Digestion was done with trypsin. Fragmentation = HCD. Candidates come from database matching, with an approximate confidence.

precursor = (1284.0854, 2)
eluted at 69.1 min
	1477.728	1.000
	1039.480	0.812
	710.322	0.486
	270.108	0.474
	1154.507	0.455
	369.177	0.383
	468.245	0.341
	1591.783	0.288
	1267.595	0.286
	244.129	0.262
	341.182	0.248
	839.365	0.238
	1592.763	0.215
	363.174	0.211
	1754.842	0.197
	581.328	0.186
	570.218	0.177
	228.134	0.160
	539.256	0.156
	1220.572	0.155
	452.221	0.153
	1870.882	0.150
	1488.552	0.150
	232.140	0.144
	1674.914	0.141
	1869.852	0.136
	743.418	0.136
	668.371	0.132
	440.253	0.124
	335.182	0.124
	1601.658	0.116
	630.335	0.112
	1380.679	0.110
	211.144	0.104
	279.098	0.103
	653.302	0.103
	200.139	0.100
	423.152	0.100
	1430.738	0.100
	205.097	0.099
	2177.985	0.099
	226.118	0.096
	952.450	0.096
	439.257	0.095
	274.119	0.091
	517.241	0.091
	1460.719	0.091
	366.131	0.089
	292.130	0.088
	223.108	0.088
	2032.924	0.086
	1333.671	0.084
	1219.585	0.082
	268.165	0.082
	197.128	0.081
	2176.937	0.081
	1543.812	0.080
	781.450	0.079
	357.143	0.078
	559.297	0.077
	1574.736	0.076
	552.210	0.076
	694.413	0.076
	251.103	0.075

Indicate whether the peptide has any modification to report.
Modifications to report: none.

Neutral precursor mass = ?
(m/z − 1.00728) × 2 = 2566.156 Da.

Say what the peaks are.
y2 (232.14) | y4 (452.22) | y5 (539.26) | y6 (653.30) | y7 (710.32) | y8 (839.37) | y9 (952.45) | y10 (1039.48) | y11 (1154.51) | y12 (1267.60) | y13 (1380.68) | y14 (1477.73) | y15 (1591.78) | y16 (1754.84) | y17 (1869.85) | y18 (2032.92) | b3 (244.13) | y15-NH3 (1574.74) | b3-H2O (226.12) | b6-H2O (517.24) | int. FG (205.10) | int. PL (211.14) | int. SY-CO (223.11) | int. SY (251.10) | int. FGS-H2O (274.12) | int. YD (279.10) | int. FGS (292.13) | int. SYD (366.13) | int. GSYD (423.15) | int. PLLD (439.26)

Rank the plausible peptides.
1. SGVFGSYDYNPLLDSLEGNSGYGR (prob. 0.99)

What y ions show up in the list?
y2, y4, y5, y6, y7, y8, y9, y10, y11, y12, y13, y14, y15, y16, y17 and y18.